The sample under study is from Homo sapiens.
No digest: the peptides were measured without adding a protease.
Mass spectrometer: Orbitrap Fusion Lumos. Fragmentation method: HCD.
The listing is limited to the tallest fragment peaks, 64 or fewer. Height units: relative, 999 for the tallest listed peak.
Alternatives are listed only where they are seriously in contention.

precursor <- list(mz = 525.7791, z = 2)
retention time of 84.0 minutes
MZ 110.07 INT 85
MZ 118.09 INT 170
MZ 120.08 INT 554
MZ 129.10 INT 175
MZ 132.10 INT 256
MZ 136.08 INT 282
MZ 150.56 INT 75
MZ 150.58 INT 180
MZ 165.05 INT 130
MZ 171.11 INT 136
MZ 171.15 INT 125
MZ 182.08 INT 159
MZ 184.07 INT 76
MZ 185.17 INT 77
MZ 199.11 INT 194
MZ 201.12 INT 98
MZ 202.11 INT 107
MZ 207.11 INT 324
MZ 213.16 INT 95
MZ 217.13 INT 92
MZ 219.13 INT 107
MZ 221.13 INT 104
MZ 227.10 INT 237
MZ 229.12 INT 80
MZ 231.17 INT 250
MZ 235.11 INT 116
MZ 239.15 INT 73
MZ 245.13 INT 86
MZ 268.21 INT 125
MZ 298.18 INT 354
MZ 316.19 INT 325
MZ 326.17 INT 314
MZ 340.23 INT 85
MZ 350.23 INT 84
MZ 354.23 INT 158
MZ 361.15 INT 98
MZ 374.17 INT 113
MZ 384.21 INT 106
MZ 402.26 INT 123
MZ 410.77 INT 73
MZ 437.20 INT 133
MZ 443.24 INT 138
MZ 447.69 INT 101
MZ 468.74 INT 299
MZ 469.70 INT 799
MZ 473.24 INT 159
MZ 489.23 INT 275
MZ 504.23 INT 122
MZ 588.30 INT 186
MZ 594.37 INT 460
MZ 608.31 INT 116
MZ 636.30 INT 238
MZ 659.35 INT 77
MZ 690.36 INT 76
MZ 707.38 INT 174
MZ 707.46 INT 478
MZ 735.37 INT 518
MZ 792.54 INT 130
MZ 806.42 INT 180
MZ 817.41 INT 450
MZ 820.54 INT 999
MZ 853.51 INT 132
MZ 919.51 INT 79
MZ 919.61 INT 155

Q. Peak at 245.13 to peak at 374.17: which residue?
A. Spacing 129.04 -> glutamate (E), residue mass 129.04.

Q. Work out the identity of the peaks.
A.
y1: 118.09
imm F: 120.08
imm Y: 136.08
y2-18: 201.12
a2: 217.13
y2: 219.13
b2: 245.13
y3-18: 298.18
y3: 316.19
internal PEV: 326.17
b3: 374.17
b4: 473.24
internal PEVY: 489.23
internal PEVYV: 588.30
a5: 608.31
b5: 636.30
a6: 707.38
b6: 735.37

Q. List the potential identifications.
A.
* FPEVYVPTV 0.99

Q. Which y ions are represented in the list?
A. y1, y2 and y3.

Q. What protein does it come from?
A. Transforming protein RhoA (RHOA, P61586), residues 30 to 38 (not unique: other genes encoding it, 2).

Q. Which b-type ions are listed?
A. b2, b3, b4, b5 and b6.

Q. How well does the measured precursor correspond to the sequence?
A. Referenced to the computed m/z of 525.7790, the error is +0.3 ppm.